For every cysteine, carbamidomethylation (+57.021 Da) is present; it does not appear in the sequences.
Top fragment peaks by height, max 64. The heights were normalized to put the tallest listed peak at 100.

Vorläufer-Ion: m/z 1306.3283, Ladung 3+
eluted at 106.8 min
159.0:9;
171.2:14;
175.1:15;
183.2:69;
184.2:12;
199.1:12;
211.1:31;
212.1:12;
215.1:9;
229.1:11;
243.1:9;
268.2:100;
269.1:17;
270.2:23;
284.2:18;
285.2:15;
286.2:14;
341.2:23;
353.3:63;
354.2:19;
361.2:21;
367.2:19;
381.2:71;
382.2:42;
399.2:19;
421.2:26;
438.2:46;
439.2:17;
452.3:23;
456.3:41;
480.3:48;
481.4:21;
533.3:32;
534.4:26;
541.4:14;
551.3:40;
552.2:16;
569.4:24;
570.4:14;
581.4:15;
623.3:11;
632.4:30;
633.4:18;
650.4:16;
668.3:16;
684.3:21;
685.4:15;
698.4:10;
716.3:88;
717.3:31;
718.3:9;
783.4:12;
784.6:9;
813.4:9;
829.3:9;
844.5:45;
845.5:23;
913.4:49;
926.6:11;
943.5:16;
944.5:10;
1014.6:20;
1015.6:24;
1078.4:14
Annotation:
175.1  y1
361.2  y2
716.3  y5
844.5  y6
943.5  y7
1014.6  y8
399.2  b4
456.3  b5
569.4  b6
668.3  b7
698.4  y5-H2O
171.2  b2-H2O
268.2  b3-H2O
381.2  b4-H2O
438.2  b5-H2O
551.3  b6-H2O
650.4  b7-H2O
541.4  a6
159.0  W immonium
439.2  b5-H2O isotope
552.2  b6-H2O isotope
717.3  y5 isotope
845.5  y6 isotope
944.5  y7 isotope
Possible sequences:
1) STPIGIVPTAADLDLEGLDVDPADVDEALAVKPEEWR [probable]
Calculated mass: 3915.9630 Da
Cleavages seen: 10 of 36
Neutral mass: 3915.963 Da
Order taken from the database: S1-I4, P8-L29, P33-E35

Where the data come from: Organism: Mycolicibacterium smegmatis. The peptides result from digestion with trypsin. The instrument in this experiment was Orbitrap Fusion. Fragment m/z values are accurate only to about 0.5.